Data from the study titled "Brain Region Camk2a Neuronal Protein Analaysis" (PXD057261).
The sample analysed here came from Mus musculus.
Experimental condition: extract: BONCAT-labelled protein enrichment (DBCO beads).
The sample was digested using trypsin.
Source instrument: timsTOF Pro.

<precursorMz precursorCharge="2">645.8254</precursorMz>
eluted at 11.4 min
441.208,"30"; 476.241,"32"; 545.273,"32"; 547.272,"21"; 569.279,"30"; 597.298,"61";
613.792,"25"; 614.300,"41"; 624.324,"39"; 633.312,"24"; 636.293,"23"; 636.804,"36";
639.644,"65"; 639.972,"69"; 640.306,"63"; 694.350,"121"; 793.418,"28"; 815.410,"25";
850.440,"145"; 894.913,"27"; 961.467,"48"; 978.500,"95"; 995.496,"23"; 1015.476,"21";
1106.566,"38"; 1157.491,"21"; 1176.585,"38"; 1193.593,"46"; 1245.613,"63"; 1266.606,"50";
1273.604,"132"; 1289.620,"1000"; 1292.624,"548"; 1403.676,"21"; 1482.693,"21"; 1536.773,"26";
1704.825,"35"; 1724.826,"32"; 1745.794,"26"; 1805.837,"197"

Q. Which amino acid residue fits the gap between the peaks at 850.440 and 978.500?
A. It works out to 128.060, which fits glutamine (Q) (residue mass 128.059).

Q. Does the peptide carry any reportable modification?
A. No, none to report.

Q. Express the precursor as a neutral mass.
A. The m/z less the proton mass (1.00728), all multiplied by 2, is 1289.636 Da.

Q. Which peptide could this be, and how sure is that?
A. PSQQGVAFNSGAK - secure

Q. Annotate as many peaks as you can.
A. 441.208 b4, 476.241 y5, 545.273 y11-17^2, 597.298 b6, 694.350 y7, 793.418 y8, 815.410 b8, 850.440 y9, 961.467 y10-17, 978.500 y10, 1106.566 y11, 1193.593 y12

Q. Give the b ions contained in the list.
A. b4, b6 and b8.

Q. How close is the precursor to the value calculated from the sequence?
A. The mass error is -0.1 ppm, as the calculated m/z is 645.8255.

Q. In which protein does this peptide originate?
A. SNW domain-containing protein 1 (Snw1, Q9CSN1), residues 181 to 193.